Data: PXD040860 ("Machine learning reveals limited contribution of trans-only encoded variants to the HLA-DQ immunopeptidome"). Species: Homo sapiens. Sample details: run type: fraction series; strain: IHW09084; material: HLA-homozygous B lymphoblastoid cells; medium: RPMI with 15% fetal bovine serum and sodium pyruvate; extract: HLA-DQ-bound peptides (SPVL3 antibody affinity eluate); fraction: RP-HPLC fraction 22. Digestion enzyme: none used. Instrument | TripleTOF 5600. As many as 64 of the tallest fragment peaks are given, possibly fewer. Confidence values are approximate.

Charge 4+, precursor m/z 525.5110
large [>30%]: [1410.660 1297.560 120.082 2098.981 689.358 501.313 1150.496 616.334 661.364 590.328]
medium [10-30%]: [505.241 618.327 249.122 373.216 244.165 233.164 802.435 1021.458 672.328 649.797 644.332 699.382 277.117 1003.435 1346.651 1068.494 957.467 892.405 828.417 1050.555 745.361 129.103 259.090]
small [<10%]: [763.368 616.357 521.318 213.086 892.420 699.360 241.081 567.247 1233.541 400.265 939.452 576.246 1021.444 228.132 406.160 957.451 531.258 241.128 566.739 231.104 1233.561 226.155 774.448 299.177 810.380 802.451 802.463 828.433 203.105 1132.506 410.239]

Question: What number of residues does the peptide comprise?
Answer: 17 residues.

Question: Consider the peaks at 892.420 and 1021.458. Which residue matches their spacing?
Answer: The distance between the peaks is 129.038, which fits the residue mass of glutamate (E), 129.043.

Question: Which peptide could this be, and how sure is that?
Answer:
1. FDKNLALFEEEM(ox)DTRPK (very strong, 99%)

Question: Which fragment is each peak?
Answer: 120.08 = imm F | 129.10 = y1-H2O | 226.16 = y2-H2O | 228.13 = internal NL | 241.08 = internal EE-H2O | 244.17 = y2 | 249.12 = internal FE-CO | 259.09 = internal EE | 277.12 = internal FE | 400.27 = y3 | 406.16 = internal FEE | 501.31 = y4 | 505.24 = b4 | 567.25 = y9-NH3++ | 590.33 = a5 | 616.33 = y5 | 618.33 = b5 | 661.36 = a6 | 672.33 = b6-NH3 | 689.36 = b6 | 745.36 = y6-H2O | 763.37 = y6 | 774.45 = a7 | 802.45 = b7 | 828.42 = y7-CH4SO | 892.42 = y7 | 957.47 = y8-CH4SO | 1003.44 = y8-H2O | 1021.46 = y8 | 1132.51 = y9-H2O | 1150.50 = y9 | 1297.56 = y10 | 1346.65 = y11-CH4SO | 1410.66 = y11

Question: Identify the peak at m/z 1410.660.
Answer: The peak at m/z 1410.660 is the ion y11, which here means the last 11 residues (LFEEEMDTRPK), charge 1+.